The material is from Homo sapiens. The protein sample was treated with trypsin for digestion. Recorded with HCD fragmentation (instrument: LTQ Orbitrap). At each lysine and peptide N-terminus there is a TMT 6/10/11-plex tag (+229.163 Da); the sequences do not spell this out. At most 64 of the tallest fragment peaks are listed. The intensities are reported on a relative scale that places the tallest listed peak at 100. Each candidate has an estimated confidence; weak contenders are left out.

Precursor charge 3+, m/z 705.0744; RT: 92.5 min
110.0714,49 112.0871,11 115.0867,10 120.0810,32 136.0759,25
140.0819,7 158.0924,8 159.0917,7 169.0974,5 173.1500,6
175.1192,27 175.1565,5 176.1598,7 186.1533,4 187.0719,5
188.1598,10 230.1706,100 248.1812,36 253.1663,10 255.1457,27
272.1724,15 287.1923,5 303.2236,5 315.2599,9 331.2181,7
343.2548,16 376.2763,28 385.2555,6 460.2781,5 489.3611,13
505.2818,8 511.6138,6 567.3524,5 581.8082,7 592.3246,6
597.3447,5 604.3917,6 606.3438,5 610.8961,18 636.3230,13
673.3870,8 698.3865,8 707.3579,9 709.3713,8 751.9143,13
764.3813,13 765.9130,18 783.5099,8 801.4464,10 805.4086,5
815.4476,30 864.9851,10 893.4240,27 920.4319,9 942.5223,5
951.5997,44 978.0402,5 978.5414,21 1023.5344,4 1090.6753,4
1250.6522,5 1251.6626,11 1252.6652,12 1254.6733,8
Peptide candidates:
1. TSSMAGELRPASLVVLPR, probability 99%
Modified residues: only the fixed ones | Formula: C89[13C]4H162N25[15N]O27S | Calculated mass: 2112.1928 Da | Error: +4.1 ppm | Matched intensity: 49% | Bond coverage: 14 of 17 | Taxon: Homo sapiens | Neutral mass: 2112.201 Da | Order taken from the database: L8-R9, P10-A11
Peak labels: 112.0871: immonium R-NH3, 158.0924: y1-NH3, 175.1192: y1, 230.1706: cleaved tag, 255.1457: y2-NH3, 272.1724: y2, 303.2236: a1, 331.2181: b1, 385.2555: y3, 505.2818: b3, 567.3524: internal PASLVV, 581.8082: b9++, 610.8961: y11++, 636.3230: b4, 707.3579: b5, 709.3713: b12++, 764.3813: b6, 765.9130: b13++, 783.5099: y7, 815.4476: b14++, 864.9851: b15++, 893.4240: b7, 951.5997: y9, 1090.6753: y10-NH3